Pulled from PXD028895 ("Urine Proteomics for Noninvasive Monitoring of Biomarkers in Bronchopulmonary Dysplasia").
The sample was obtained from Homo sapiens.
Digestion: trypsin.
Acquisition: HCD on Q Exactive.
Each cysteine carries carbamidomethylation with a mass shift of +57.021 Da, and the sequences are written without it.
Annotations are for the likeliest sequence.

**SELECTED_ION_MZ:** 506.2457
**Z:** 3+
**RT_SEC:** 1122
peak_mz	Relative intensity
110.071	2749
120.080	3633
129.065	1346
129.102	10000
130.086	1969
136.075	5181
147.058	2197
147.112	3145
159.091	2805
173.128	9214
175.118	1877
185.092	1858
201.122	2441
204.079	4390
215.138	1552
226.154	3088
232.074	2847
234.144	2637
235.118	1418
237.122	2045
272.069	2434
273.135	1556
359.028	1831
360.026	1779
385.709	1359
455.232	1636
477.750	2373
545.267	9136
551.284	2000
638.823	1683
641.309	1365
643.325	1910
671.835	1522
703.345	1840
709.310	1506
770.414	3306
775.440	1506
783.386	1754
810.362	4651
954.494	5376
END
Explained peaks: y1 = 175.118, y5 = 545.267, y5^2+ = 273.135, y7 = 770.414, y7^2+ = 385.709, y9 = 954.494, y9^2+ = 477.750, y10^2+ = 551.284, y12^2+ = 643.325, y13^2+ = 671.835, b2 = 232.074, a1 = 147.058, a2 = 204.079, immonium F = 120.080
Assignment: [Carbamyl]-MGPSFPSPKPGSER, probability 80% / other, probability 20%
Precursor neutral mass: 1515.715 Da